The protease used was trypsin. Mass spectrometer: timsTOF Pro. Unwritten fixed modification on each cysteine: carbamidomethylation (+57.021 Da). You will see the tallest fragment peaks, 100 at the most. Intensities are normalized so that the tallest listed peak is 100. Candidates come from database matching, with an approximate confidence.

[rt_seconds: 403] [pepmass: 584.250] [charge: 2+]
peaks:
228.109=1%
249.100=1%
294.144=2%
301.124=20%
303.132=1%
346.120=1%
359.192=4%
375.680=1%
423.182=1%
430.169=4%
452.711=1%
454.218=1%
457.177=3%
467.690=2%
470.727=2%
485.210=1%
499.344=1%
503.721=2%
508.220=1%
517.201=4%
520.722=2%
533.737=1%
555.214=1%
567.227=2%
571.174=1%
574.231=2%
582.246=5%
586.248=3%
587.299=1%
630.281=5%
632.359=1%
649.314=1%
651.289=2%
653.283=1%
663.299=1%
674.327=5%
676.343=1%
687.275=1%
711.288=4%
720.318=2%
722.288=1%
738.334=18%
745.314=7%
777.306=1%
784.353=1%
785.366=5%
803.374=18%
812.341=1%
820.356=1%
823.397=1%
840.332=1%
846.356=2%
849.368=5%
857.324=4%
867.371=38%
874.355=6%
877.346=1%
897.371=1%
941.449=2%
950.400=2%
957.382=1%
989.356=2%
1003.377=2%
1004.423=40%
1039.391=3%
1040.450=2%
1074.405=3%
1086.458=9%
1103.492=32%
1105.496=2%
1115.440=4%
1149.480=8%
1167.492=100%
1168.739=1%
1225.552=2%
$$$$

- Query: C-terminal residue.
  Lysine (K).

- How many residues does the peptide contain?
  The peptide is 9 residues long.

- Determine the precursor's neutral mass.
  Taking the proton mass 1.00728 off the m/z and then multiplying by 2 gives 1166.485 Da.

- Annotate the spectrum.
  294.144 (y(2) +M(+15.99)K), 423.182 (y(3) +E), 651.289 (y(5) +ID), 738.334 (y(6) +S), 867.371 (y(7) +E), 1004.423 (y(8) +H), 301.124 (b(2) +YH), 430.169 (b(3) +E), 517.201 (b(4) +S), 630.281 (b(5) +I), 745.314 (b(6) +D), 874.355 (b(7) +E), 359.192 (y(3)-CH4SO), 587.299 (y(5)-CH4SO), 674.327 (y(6)-CH4SO), 720.318 (y(6)-H2O), 803.374 (y(7)-CH4SO), 849.368 (y(7)-H2O), 957.382 (b(8)-CH4SO), 1003.377 (b(8)-H2O), 846.356 (a(7)), 1167.492 (precursor)

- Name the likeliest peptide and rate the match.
  YHESIDEM(+15.99)K (prob. 99%)

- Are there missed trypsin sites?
  It has none.

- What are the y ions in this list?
  y2, y3, y5, y6, y7 and y8.

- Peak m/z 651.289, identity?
  Peak m/z 651.289 -> y(5): the last 5 residues (IDEMK), charge 1+.